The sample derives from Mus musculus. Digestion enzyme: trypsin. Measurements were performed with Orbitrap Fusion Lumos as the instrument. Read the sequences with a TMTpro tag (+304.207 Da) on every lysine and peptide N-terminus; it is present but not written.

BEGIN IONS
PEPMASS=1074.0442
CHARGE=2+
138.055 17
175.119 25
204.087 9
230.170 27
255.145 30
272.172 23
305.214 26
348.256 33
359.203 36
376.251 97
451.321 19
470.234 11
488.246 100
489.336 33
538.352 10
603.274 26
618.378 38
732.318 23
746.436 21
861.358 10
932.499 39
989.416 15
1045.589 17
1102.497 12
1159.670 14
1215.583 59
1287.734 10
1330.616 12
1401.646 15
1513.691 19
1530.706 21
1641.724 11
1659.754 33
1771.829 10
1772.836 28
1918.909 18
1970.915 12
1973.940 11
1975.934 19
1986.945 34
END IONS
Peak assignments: 175.12 y1; 272.17 y2; 359.20 y3; 488.25 y4; 603.27 y5; 732.32 y6; 861.36 y7; 989.42 y8; 1102.50 y9; 1215.58 y10; 1330.62 y11; 1401.65 y12; 1771.83 y15; 376.25 b1; 489.34 b2; 618.38 b3; 746.44 b4; 932.50 b6; 1045.59 b7; 255.15 y2-17; 470.23 y4-18; 1641.72 y14-17; 348.26 a1; 305.21 intact tag
Best candidate: AIEQADLLQEEDESPR (prob. 99%)
Formula: C84[13C]7H148N22[15N]2O35
Calculated monoisotopic mass: 2146.0714 Da
From protein: AP-1 complex subunit sigma-1A (Ap1s1, P61967)
Protein positions: 134-149
Organism: Mus musculus
Residues the ladder does not order: none